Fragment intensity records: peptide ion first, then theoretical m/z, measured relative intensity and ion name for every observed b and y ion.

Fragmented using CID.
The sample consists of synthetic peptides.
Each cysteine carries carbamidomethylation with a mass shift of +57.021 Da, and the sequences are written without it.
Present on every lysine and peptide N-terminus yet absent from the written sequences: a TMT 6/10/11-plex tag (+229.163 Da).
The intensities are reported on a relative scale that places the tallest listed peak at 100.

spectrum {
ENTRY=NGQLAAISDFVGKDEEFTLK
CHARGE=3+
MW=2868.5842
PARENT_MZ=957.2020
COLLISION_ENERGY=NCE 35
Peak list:
picco 344.213 int. 4 b_1
picco 376.276 int. 17 y_1
picco 401.235 int. 5 b_2
picco 489.360 int. 7 y_2
picco 529.293 int. 18 b_3
picco 590.407 int. 8 y_3
picco 642.377 int. 18 b_4
picco 713.414 int. 20 b_5
picco 734.427 int. 7 y_8++
picco 737.476 int. 17 y_4
picco 762.937 int. 27 y_9++
picco 784.451 int. 25 b_6
picco 812.472 int. 12 y_10++
picco 866.518 int. 17 y_5
picco 880.509 int. 19 b_13++
picco 886.006 int. 100 y_11++
picco 897.536 int. 20 b_7
picco 938.022 int. 23 b_14++
picco 943.519 int. 4 y_12++
picco 984.568 int. 4 b_8
picco 987.035 int. 23 y_13++
picco 995.561 int. 28 y_6
picco 1002.544 int. 16 b_15++
picco 1043.577 int. 17 y_14++
picco 1067.065 int. 9 b_16++
picco 1079.096 int. 21 y_15++
picco 1099.594 int. 42 b_9
picco 1110.588 int. 13 y_7
picco 1114.614 int. 23 y_16++
picco 1140.599 int. 10 b_17++
picco 1171.156 int. 17 y_17++
picco 1191.123 int. 5 b_18++
picco 1235.186 int. 2 y_18++
picco 1246.663 int. 8 b_10
picco 1247.665 int. 15 b_19++
picco 1263.696 int. 12 y_19++
picco 1345.731 int. 8 b_11
picco 1402.753 int. 2 b_12
picco 1467.846 int. 2 y_8
picco 1524.867 int. 8 y_9
picco 1623.936 int. 1 y_10
picco 1771.004 int. 2 y_11
picco 1973.063 int. 1 y_13
}

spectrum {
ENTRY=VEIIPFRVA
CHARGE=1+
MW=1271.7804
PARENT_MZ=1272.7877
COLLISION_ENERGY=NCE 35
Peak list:
picco 458.281 int. 44 b_2
picco 571.365 int. 62 b_3
picco 589.346 int. 16 y_5
picco 684.449 int. 100 b_4
picco 702.430 int. 8 y_6
picco 781.502 int. 3 b_5
picco 815.514 int. 72 y_7
picco 928.570 int. 7 b_6
picco 944.556 int. 6 y_8
picco 1084.672 int. 58 b_7
picco 1183.740 int. 44 b_8
}

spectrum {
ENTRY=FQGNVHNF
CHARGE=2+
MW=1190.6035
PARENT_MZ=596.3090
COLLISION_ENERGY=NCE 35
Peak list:
picco 280.129 int. 4 y_2
picco 344.164 int. 2 y_6++
picco 377.239 int. 3 b_1
picco 417.188 int. 14 y_3
picco 456.748 int. 56 b_6++
picco 505.297 int. 9 b_2
picco 513.770 int. 100 b_7++
picco 516.257 int. 2 y_4
picco 562.319 int. 2 b_3
picco 676.362 int. 12 b_4
picco 687.321 int. 3 y_6
picco 775.430 int. 54 b_5
picco 815.379 int. 14 y_7
picco 912.489 int. 16 b_6
}

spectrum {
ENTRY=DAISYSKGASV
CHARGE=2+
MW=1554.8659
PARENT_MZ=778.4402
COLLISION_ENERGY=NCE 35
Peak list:
picco 345.197 int. 36 b_1
picco 345.721 int. 6 y_5++
picco 389.237 int. 3 y_6++
picco 416.234 int. 34 b_2
picco 470.769 int. 1 y_7++
picco 529.318 int. 44 b_3
picco 606.345 int. 7 y_10++
picco 612.355 int. 43 b_7++
picco 616.350 int. 18 b_4
picco 640.866 int. 26 b_8++
picco 676.385 int. 100 b_9++
picco 690.435 int. 21 y_5
picco 719.901 int. 72 b_10++
picco 866.446 int. 7 b_6
picco 940.530 int. 21 y_7
picco 1027.562 int. 51 y_8
picco 1140.646 int. 13 y_9
picco 1211.683 int. 21 y_10
}

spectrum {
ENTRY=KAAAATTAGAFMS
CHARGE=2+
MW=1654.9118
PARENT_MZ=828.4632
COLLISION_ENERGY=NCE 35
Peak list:
picco 486.816 int. 4 b_6++
picco 537.340 int. 7 b_7++
picco 572.858 int. 13 b_8++
picco 583.254 int. 1 y_6
picco 587.428 int. 2 b_1
picco 601.369 int. 44 b_9++
picco 636.887 int. 100 b_10++
picco 658.465 int. 2 b_2
picco 684.302 int. 2 y_7
picco 710.422 int. 97 b_11++
picco 729.502 int. 10 b_3
picco 775.942 int. 59 b_12++
picco 785.350 int. 4 y_8
picco 800.539 int. 7 b_4
picco 871.577 int. 3 b_5
picco 972.624 int. 4 b_6
picco 1073.672 int. 4 b_7
picco 1144.709 int. 5 b_8
picco 1201.730 int. 2 b_9
picco 1272.768 int. 4 b_10
picco 1419.836 int. 1 b_11
}